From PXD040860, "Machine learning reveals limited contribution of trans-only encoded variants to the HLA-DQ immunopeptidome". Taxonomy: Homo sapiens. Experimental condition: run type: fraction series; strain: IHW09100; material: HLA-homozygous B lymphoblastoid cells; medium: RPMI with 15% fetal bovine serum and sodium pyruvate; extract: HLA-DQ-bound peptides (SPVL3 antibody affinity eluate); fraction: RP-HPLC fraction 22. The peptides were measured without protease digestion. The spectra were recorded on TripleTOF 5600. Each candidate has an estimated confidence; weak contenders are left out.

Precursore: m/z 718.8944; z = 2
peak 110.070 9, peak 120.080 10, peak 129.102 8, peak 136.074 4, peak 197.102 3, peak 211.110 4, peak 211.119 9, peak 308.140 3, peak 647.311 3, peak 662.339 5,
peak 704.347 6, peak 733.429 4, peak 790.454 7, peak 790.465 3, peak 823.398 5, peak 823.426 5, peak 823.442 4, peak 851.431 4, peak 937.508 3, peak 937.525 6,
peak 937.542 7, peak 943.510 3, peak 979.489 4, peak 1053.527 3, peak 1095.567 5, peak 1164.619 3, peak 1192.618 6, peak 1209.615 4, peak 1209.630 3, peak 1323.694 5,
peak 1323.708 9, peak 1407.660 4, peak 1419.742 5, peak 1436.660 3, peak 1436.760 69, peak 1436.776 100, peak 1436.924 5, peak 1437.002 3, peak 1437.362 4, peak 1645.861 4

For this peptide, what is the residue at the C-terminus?
Leucine or isoleucine (L/I).

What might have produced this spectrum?
ARNSAFGFQGRLL
Est. probability: 0.99
Next best: none in contention

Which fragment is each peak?
imm F at 120.08; b2-NH3 at 211.12; b6 at 647.31; b7 at 704.35; y6 at 733.43; y7 at 790.45; a8 at 823.43; b8 at 851.43; y8 at 937.53; b9 at 979.49; y10 at 1095.57; b11 at 1192.62; y11 at 1209.63; precursor at 1436.78

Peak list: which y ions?
y6, y7, y8, y10 and y11.

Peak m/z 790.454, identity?
At m/z 790.454: y7, corresponding to the last 7 residues (GFQGRLL), charge 1+.

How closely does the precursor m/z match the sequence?
Calculation gives m/z 718.8915, hence an error of +4.0 ppm.